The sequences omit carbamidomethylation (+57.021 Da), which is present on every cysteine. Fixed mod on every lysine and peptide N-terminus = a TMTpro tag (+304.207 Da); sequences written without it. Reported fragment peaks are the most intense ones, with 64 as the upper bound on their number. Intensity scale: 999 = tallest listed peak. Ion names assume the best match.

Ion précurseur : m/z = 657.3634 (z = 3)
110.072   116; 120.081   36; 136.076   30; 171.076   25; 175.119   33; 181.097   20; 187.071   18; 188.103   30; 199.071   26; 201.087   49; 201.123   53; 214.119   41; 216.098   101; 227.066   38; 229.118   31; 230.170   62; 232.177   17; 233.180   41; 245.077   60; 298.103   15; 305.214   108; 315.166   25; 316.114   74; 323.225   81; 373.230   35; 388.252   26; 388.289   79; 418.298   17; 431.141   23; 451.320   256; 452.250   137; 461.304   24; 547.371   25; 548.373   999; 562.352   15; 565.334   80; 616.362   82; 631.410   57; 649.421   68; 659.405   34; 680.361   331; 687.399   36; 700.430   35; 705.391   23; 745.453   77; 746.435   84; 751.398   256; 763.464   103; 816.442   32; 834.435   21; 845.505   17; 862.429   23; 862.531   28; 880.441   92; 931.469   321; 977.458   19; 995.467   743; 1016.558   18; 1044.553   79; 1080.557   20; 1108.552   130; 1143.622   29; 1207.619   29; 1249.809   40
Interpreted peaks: 451.320: y1 +K | 548.373: y2 +P | 649.421: y3 +T | 763.464: y4 +N | 862.531: y5 +V | 452.250: b1 +M[Oxidation] | 565.334: b2 +L | 680.361: b3 +D | 751.398: b4 +A | 880.441: b5 +E | 995.467: b6 +D | 1108.552: b7 +I | 1207.619: b8 +V | 631.410: y3-H2O | 745.453: y4-H2O | 746.435: y4-NH3 | 373.230: y4-H2O^2 | 845.505: y5-NH3 | 616.362: b3-CH4SO | 687.399: b4-CH4SO | 816.442: b5-CH4SO | 862.429: b5-H2O | 931.469: b6-CH4SO | 977.458: b6-H2O | 1044.553: b7-CH4SO | 1143.622: b8-CH4SO | 1080.557: a7 | 187.071: internal DA | 188.103: internal NT-CO | 201.087: internal AE | 201.123: internal LD-CO | 214.119: internal VN | 216.098: internal NT | 227.066: internal ED-H2O | 229.118: internal LD | 245.077: internal ED | 298.103: internal DAE-H2O | 315.166: internal VNT | 316.114: internal DAE | 431.141: internal DAED | 305.214: tag ion
Possible peptides: {"M[Oxidation]LDAEDIVNTPK": "99%"}
Formula: C73[13C]14H146N16[15N]4O28S | Calculated monoisotopic mass: 1969.0687 Da | Precursor mass error: -0.2 ppm | Matched intensity: 85% | Backbone bonds with an ion: 11 of 11

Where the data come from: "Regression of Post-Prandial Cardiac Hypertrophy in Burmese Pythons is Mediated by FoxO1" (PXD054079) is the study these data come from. The material is from Python bivittatus. Recorded for this sample: material: heart ventricle tissue; mixed: pooled feeding timepoints (TMT multiplex). Digestion protease: trypsin. Measurements were performed with Q Exactive HF-X as the instrument. Processing: isotope clusters collapsed and converted to charge 1; other peaks left as measured.